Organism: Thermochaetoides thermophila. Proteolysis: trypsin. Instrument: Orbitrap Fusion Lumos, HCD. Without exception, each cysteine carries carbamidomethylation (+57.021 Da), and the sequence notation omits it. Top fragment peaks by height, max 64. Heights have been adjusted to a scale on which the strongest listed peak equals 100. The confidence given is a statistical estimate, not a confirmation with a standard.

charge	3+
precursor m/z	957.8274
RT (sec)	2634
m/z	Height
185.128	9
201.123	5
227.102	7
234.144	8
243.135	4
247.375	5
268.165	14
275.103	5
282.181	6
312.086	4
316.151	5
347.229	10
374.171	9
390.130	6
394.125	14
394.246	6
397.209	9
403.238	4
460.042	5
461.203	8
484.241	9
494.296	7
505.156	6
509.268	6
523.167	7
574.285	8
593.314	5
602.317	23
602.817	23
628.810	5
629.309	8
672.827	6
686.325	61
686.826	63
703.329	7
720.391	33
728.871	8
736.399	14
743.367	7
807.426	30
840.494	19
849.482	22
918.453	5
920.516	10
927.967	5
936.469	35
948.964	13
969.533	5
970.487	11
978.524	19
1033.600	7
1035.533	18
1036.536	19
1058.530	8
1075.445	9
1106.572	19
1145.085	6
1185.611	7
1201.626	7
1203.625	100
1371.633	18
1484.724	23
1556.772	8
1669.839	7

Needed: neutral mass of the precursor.
From (m/z − 1.00728) × 3 we get 2870.460 Da.

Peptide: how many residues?
Number of residues: 26.

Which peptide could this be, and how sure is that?
IAPPAKDQVIEYDDLPAVESPEFLSK
Assignment confidence: near certain

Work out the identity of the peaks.
234.144 is y2; 347.229 is y3; 494.296 is y4; 720.391 is y6; 807.426 is y7; 936.469 is y8; 1035.533 is y9; 1106.572 is y10; 1203.625 is y11; 602.317 is y11(2+); 185.128 is b2; 282.181 is b3; 920.516 is b9; 1033.600 is b10; 918.453 is y8-18; 509.268 is y9-18(2+); 1185.611 is y11-18; 593.314 is y11-18(2+); 268.165 is int(PAV); 316.151 is int(VES); 374.171 is int(PEF); 394.125 is int(YDD); 394.246 is int(PPAK); 397.209 is int(DLPA); 461.203 is int(SPEF); 484.241 is int(PAVES); 523.167 is int(EYDD); 574.285 is int(PEFLS); 602.817 is y11(2+) 13C; 1036.536 is y9 13C

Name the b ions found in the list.
b2, b3, b9 and b10.

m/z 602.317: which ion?
m/z: 602.317 | Ion: y11(2+) | Description: the last 11 residues (PAVESPEFLSK), charge 2+

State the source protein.
UTP--glucose-1-phosphate uridylyltransferase (CTHT_0053750, G0SBJ0, Chaetomium thermophilum), residues 178 to 203.